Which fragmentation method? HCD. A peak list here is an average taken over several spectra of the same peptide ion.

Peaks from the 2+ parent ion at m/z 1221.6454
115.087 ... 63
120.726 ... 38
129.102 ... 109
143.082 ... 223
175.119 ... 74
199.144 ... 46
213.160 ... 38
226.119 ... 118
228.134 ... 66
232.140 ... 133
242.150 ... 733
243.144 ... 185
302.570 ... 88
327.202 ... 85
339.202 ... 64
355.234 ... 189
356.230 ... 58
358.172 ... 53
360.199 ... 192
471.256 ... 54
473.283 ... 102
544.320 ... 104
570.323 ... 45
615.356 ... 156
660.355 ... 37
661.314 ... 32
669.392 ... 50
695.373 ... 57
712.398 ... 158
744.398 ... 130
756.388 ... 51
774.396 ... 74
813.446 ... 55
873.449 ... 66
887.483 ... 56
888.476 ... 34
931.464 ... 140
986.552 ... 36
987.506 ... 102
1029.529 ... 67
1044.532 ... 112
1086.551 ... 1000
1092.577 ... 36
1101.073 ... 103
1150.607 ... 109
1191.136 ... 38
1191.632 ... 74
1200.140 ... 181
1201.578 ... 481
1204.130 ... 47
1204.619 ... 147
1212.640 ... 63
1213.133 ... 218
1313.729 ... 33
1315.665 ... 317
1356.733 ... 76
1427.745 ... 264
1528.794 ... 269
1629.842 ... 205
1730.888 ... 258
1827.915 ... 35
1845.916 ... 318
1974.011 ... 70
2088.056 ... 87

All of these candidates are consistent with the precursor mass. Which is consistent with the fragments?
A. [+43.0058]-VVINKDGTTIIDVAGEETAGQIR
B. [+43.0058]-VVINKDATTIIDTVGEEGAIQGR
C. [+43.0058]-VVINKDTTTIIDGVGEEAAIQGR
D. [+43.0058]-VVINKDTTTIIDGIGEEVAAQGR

Chosen: C ([+43.0058]-VVINKDTTTIIDGVGEEAAIQGR).

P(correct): 99%
Peak identities:
115.087	a1
143.082	b1
175.119	y1
213.160	VI internal
228.134	IN internal
232.140	y2
242.150	b2
243.144	NK internal
327.202	VIN internal
355.234	b3
356.230	INK internal
358.172	NKD internal
360.199	y3
471.256	INKD internal
473.283	y4
544.320	y5
615.356	y6
695.373	b6-17
712.398	b6
744.398	y7
756.388	y15-17^2
813.446	b7
873.449	y8
987.506	y19^2
1029.529	y10
1044.532	y20^2
1086.551	y11
1101.073	y21^2
1150.607	y22^2
1201.578	y12
1212.640	parent-18^2
1213.133	parent-17^2
1356.733	b12
1427.745	y14
1528.794	y15
1629.842	y16
1730.888	y17
1845.916	y18
1974.011	y19
2088.056	y20